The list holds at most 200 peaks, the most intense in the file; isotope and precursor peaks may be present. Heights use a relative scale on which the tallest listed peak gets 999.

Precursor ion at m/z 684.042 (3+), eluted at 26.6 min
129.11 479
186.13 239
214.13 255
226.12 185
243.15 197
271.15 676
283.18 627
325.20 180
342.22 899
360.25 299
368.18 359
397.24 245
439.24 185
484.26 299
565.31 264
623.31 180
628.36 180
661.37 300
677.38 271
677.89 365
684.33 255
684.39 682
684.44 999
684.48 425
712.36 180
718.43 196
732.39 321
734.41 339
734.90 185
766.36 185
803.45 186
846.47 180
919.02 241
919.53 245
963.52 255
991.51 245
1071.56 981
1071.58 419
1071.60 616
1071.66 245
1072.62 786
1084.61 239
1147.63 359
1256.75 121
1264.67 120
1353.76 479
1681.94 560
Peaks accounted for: 661.37 (y7) | 718.43 (y8) | 846.47 (y10) | 1071.58 (y13) | 1256.75 (y15) | 1353.76 (y16) | 677.38 (y16++) | 734.41 (y17++) | 919.02 (y21++) | 214.13 (b3) | 271.15 (b4) | 484.26 (b6) | 1147.63 (b13) | 342.22 (y4-H2O) | 565.31 (b7-H2O) | 186.13 (a3) | 243.15 (a4) | 226.12 (int(PAG)) | 283.18 (int(PGK)) | 677.89 (y16++ isotope) | 919.53 (y21++ isotope)
Match: GGVGVNVNPGKPAGGAGTTVGVGK
Confidence: good
Modifications: none
Backbone bonds with an ion: 11 of 23

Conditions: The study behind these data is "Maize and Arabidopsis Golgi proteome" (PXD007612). Species listed for the study: Arabidopsis thaliana and Zea mays. Cleaved with trypsin. Mass spectrometer used: TripleTOF 5600.